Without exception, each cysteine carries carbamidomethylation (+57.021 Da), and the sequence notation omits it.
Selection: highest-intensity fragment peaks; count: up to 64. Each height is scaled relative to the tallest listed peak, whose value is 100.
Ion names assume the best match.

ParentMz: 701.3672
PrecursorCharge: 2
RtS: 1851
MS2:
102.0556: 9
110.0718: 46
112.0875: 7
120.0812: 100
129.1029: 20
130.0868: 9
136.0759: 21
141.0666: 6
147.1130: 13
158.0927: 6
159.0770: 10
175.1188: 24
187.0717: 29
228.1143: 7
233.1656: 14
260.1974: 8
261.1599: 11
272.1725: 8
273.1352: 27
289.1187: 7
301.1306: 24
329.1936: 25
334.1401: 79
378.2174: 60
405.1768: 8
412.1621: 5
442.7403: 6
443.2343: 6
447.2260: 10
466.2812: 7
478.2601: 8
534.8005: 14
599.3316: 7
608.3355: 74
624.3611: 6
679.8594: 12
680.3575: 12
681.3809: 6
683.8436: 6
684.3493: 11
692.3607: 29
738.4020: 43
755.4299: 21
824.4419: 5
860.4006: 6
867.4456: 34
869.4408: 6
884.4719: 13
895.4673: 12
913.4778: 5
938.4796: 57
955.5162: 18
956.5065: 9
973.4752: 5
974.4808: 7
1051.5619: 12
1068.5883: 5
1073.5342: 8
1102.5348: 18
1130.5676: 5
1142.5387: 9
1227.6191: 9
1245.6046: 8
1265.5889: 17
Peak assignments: y(1) +R at 175.12, y(2) +P at 272.17, y(3) +G at 329.19, y(8) at 755.43, y(8)^2 at 378.22, y(9) +E at 884.47, y(9)^2 at 442.74, y(10) +A at 955.52, y(10)^2 at 478.26, y(11) +L at 1068.59, y(11)^2 at 534.80, y(12)^2 +F at 608.34, b(2) +GE at 187.07, b(3) +F at 334.14, b(4) +L at 447.23, b(11) at 1073.53, b(12) +G at 1130.57, b(13) +P at 1227.62, y(1)-NH3 at 158.09, y(6)-NH3 at 624.36, y(7)-NH3 at 681.38, y(8)-NH3 at 738.40, y(9)-NH3 at 867.45, y(10)-NH3 at 938.48, y(11)-NH3 at 1051.56, y(12)-H2O^2 at 599.33, a(2) at 159.08, parent-H2O^2 at 692.36, int(FL-CO) at 233.17, int(FL) at 261.16, imm. E at 102.06, imm. R-NH3 at 112.09, imm. F at 120.08
Call: GEFLAEGGGVRGPR
Certainty: 99%
Close rivals: nothing close
Monoisotopic mass: 1400.7161 Da
Explained intensity: 68%
Backbone bonds with an ion: 8 of 13

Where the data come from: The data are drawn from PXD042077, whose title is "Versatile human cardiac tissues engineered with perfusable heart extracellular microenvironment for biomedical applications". Derived from Sus scrofa domesticus. Sample conditions: material: decellularized heart extracellular matrix hydrogel. Peptides were produced with trypsin as the protease. Instrument: Q Exactive HF; fragmentation: HCD.